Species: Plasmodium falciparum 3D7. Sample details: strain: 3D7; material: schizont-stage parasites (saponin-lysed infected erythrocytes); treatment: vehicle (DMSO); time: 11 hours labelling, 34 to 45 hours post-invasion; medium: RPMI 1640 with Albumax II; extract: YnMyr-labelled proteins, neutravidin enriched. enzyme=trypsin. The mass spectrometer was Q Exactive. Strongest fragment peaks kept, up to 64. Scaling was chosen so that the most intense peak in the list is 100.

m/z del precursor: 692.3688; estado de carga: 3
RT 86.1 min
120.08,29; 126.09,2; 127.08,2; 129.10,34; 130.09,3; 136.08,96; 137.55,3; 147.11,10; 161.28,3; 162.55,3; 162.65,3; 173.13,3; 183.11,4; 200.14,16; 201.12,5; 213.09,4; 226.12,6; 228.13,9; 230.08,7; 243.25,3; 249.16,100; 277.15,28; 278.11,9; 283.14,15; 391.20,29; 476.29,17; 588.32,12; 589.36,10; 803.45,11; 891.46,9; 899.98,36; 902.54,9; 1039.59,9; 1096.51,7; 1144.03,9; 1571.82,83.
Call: LYNLGDVFNHVVDISNKK, very high, 99%
Modifications: none; Share of listed intensity explained: 83%; Bonds covered: 9 of 17; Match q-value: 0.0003; Source protein: Merozoite surface protein 7 (PF3D7_1335100, Q8IDX8); Residues: 215-232; Species: Plasmodium falciparum; Precursor neutral mass: 2074.085 Da
Ions assigned:
129.10  y1-H2O
130.09  y1-NH3
136.08  imm Y
147.11  y1
173.13  int IS-CO
183.11  int IS-H2O
200.14  int NL-CO
201.12  int IS
228.13  int NL
249.16  a2
277.15  b2
278.11  int YN
391.20  b3
476.29  y4
589.36  y5
803.45  y7
891.46  y16-NH3 2+
899.98  y16 2+
902.54  y8
1039.59  y9
1571.82  y14